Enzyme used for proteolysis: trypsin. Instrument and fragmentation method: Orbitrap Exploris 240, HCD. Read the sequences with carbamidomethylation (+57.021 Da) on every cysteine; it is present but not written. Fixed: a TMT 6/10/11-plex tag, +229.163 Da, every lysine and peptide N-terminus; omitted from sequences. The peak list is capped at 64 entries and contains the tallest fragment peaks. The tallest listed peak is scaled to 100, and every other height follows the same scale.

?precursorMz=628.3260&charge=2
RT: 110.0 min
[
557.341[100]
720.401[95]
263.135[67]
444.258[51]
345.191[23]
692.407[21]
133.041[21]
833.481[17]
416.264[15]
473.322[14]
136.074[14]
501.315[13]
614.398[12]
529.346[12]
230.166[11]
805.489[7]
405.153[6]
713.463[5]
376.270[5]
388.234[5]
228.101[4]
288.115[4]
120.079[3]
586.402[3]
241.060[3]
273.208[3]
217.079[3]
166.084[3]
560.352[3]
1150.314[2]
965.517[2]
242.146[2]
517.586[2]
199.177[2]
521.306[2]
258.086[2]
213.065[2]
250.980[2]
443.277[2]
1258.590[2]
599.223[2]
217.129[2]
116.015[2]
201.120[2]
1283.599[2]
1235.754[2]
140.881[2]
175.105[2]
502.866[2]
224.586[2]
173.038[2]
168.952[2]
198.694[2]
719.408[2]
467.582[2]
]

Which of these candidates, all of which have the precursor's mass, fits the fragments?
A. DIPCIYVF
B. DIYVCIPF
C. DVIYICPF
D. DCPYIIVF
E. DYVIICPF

Answer: C, DVIYICPF.

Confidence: almost certain, 99%
Labelled peaks: 557.341 is b3, 720.401 is b4, 263.135 is y2, 444.258 is b2, 345.191 is b1, 692.407 is a4, 133.041 is immonium C(cam), 833.481 is b5, 416.264 is a2, 136.074 is immonium Y, 529.346 is a3, 230.166 is intact tag, 805.489 is a5, 405.153 is y3-H2O, 120.079 is immonium F, 166.084 is y1, 258.086 is CP internal